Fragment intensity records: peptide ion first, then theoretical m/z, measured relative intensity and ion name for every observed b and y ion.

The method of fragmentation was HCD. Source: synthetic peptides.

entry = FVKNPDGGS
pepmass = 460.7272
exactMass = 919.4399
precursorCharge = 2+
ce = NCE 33
{106.050, 350}[y1] {163.071, 130}[y2] {247.144, 130}[b2] {379.695, 310}[b7^2+] {432.173, 859}[y5]
{489.282, 210}[b4] {546.215, 230}[y6] {674.310, 999}[y7] {773.379, 220}[y8]

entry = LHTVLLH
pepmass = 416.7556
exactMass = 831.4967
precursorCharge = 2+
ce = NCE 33
{156.077, 999}[y1] {251.150, 390}[b2] {269.161, 160}[y2] {352.198, 40}[b3] {360.214, 120}[y6^2+]
{382.245, 40}[y3] {451.266, 90}[b4] {481.313, 40}[y4] {564.350, 80}[b5] {582.361, 100}[y5]

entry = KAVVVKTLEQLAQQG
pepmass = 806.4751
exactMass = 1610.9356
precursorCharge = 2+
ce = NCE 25
{200.139, 70}[b2] {204.098, 549}[y2] {299.208, 180}[b3] {332.156, 420}[y3] {398.276, 300}[b4]
{403.194, 230}[y4] {497.345, 509}[b5] {516.278, 120}[y5] {548.840, 40}[b10^2+] {605.382, 120}[b11^2+]
{625.440, 160}[b6] {640.900, 310}[b12^2+] {644.336, 120}[y6] {704.930, 839}[b13^2+] {726.487, 80}[b7]
{768.959, 999}[b14^2+] {773.379, 80}[y7] {839.571, 170}[b8] {886.463, 40}[y8] {968.614, 200}[b9]
{987.511, 30}[y9] {1096.672, 190}[b10] {1115.605, 140}[y10] {1209.757, 370}[b11] {1214.674, 100}[y11]
{1280.794, 460}[b12] {1313.742, 30}[y12] {1408.852, 130}[b13] {1412.811, 20}[y13]

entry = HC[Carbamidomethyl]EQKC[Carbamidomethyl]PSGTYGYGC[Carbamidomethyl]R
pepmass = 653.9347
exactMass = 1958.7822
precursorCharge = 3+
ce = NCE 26
{298.097, 358}[b2] {392.171, 149}[y3] {422.165, 686}[b6^2+] {427.139, 119}[b3] {470.692, 164}[b7^2+]
{514.208, 358}[b8^2+] {542.719, 119}[b9^2+] {559.240, 999}[y10^2+] {593.242, 298}[b10^2+] {612.256, 656}[y5]
{639.255, 656}[y11^2+] {674.774, 224}[b11^2+] {683.293, 447}[b5] {703.303, 194}[y12^2+] {767.332, 134}[y13^2+]
{775.319, 552}[y6] {784.816, 45}[b13^2+] {831.854, 581}[y14^2+] {843.324, 149}[b6] {876.367, 224}[y7]
{911.869, 895}[y15^2+] {933.388, 522}[y8] {1020.420, 224}[y9] {1117.473, 910}[y10]

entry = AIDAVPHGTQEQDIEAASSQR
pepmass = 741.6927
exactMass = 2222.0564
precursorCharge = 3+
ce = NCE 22
{175.119, 40}[y1] {185.128, 270}[b2] {300.155, 170}[b3] {303.178, 40}[y2] {371.193, 180}[b4]
{374.683, 30}[y7^2+] {390.210, 130}[y3] {431.225, 70}[y8^2+] {431.725, 10}[b9^2+] {470.261, 230}[b5]
{477.242, 350}[y4] {488.738, 10}[y9^2+] {548.279, 410}[y5] {552.768, 40}[y10^2+] {560.275, 30}[b11^2+]
{619.316, 539}[y6] {624.304, 110}[b12^2+] {681.818, 549}[b13^2+] {704.373, 10}[b7] {738.360, 270}[b14^2+]
{748.358, 879}[y7] {802.881, 280}[b15^2+] {828.882, 30}[y15^2+] {838.400, 220}[b16^2+] {861.442, 140}[y8]
{862.442, 60}[b9] {873.918, 130}[b17^2+] {877.409, 669}[y16^2+] {917.434, 40}[b18^2+] {926.943, 160}[y17^2+]
{962.461, 170}[y18^2+] {976.469, 180}[y9] {990.500, 50}[b10] {1019.975, 999}[y19^2+] {1104.528, 30}[y10]
{1119.543, 60}[b11] {1247.601, 60}[b12] {1362.628, 100}[b13] {1475.713, 20}[b14]

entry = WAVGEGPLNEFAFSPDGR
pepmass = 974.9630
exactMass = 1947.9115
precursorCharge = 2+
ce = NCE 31
{175.119, 70}[y1] {232.140, 789}[y2] {258.124, 999}[b2] {347.167, 80}[y3] {357.192, 140}[b3]
{414.214, 60}[b4] {444.220, 519}[y4] {513.238, 20}[y9^2+] {531.252, 599}[y5] {543.256, 70}[b5]
{600.278, 50}[b6] {675.328, 90}[y12^2+] {678.321, 380}[y6] {697.330, 40}[b7] {703.839, 40}[y13^2+]
{749.358, 400}[y7] {768.360, 20}[y14^2+] {796.871, 30}[y15^2+] {810.414, 20}[b8] {846.405, 50}[y16^2+]
{896.426, 410}[y8] {1025.469, 260}[y9] {1053.500, 10}[b10] {1139.512, 310}[y10] {1252.596, 60}[y11]
{1349.648, 390}[y12] {1406.670, 529}[y13] {1418.674, 10}[b13] {1535.713, 90}[y14] {1592.734, 330}[y15]
{1691.802, 100}[y16] {1762.839, 30}[y17]

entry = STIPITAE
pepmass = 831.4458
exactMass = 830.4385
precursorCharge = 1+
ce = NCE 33
{148.060, 150}[y1] {189.087, 40}[b2] {219.098, 60}[y2] {302.171, 50}[b3] {320.145, 410}[y3]
{399.224, 170}[b4] {433.229, 40}[y4] {530.282, 999}[y5] {643.366, 40}[y6]

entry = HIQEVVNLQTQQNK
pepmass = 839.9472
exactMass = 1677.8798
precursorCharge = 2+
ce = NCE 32
{147.113, 70}[y1] {251.150, 999}[b2] {261.156, 230}[y2] {379.209, 120}[b3] {389.214, 140}[y3]
{410.719, 40}[b7^2+] {467.261, 30}[b8^2+] {508.251, 340}[b4] {517.273, 100}[y4] {581.814, 30}[b10^2+]
{607.320, 380}[b5] {618.321, 330}[y5] {706.388, 280}[b6] {746.379, 200}[y6] {766.894, 30}[b13^2+]
{820.431, 240}[b7] {859.463, 150}[y7] {933.515, 220}[b8] {973.506, 300}[y8] {1061.574, 120}[b9]
{1072.575, 320}[y9] {1162.621, 60}[b10] {1171.643, 160}[y10] {1290.680, 80}[b11] {1300.686, 180}[y11]
{1418.739, 40}[b12] {1428.744, 440}[y12] {1541.828, 100}[y13]

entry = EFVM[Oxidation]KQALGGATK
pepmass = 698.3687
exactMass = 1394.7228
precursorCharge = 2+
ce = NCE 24
{277.118, 500}[b2] {433.241, 500}[y5] {510.779, 500}[y10^2+] {560.313, 999}[y11^2+] {633.847, 500}[y12^2+]
{745.420, 999}[y8] {873.515, 500}[y9]